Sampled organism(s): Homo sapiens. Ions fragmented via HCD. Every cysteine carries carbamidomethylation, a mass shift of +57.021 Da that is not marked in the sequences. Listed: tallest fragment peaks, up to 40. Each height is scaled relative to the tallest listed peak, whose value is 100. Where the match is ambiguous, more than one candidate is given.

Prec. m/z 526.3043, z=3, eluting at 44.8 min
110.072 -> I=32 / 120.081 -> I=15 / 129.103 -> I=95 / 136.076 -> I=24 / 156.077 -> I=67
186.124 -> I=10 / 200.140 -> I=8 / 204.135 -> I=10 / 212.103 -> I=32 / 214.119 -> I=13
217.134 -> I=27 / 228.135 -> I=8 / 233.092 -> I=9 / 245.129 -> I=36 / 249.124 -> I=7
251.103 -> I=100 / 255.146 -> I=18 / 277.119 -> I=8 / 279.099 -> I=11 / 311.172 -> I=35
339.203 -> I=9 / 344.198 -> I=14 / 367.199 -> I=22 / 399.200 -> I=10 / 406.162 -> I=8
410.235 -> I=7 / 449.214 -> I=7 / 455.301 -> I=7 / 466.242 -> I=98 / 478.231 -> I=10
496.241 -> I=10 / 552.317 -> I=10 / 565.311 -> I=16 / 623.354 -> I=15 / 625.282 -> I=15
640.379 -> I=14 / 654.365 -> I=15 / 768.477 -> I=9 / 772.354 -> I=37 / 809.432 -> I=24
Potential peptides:
1. KLNVNAKPFVPNVH, confident, 99%
PTMs: none | Theoretical neutral mass: 1575.8885 Da | Error: +1.6 ppm | Matched intensity: 45% | Source protein: Eukaryotic peptide chain release factor GTP-binding subunit ERF3B (GSPT2, Q8IYD1) | Observed mass: 1575.891 Da | Residues whose order the peaks leave open: K1-V4, N5-A6, P8-F9, P11-N12
Fragment ions:
imm(H): 110.07
imm(F): 120.08
y1: 156.08
y2: 255.15
int(VPN): 311.17
b3-17: 339.20
int(PFV): 344.20
int(NVNA): 399.20
y4-17: 449.21
b4: 455.30
y4: 466.24
b5-17: 552.32
y5: 565.31
b6-17: 623.35
b6: 640.38
int(PFVPNV): 654.37
b7: 768.48
y7: 809.43